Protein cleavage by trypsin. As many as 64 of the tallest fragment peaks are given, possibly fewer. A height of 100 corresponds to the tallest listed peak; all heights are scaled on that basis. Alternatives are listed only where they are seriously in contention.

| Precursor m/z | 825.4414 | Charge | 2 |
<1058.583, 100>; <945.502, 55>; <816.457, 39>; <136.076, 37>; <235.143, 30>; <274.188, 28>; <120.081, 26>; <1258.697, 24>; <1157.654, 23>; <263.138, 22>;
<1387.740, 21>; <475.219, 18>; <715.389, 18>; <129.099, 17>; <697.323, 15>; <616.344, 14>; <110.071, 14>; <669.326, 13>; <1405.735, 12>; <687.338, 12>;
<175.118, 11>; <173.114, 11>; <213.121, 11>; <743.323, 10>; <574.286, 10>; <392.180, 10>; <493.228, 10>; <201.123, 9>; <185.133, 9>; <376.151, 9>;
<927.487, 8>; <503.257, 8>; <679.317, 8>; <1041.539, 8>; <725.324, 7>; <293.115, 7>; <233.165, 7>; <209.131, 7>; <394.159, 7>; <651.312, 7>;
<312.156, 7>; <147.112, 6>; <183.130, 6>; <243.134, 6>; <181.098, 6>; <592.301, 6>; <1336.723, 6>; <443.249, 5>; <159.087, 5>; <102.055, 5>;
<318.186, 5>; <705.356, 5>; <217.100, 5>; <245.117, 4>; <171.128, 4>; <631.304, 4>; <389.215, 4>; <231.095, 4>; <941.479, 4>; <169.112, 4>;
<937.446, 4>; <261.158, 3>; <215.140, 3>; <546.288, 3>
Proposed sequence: VYETVLETVINDVR (prob. 0.99)
Mods: none | Chemical formula: C73H120N18O25 | Monoisotopic mass: 1648.8672 Da | Mass error: +0.6 ppm | Precursor neutral mass: 1648.868 Da
Labelled peaks:
1058.583	y9
945.502	y8
816.457	y7
136.076	imm(Y)
235.143	a2
274.188	y2
1258.697	y11
1157.654	y10
263.138	b2
1387.740	y12
475.219	b4-18
616.344	y5
175.118	y1
574.286	b5-18
392.180	b3
493.228	b4
201.123	internal TV
376.151	internal YET-18
927.487	y8-18
503.257	y4
293.115	internal YE
394.159	internal YET
243.134	internal LE
592.301	b5
443.249	internal ETVL
102.055	imm(E)
389.215	y3
231.095	internal ET
215.140	internal LE-28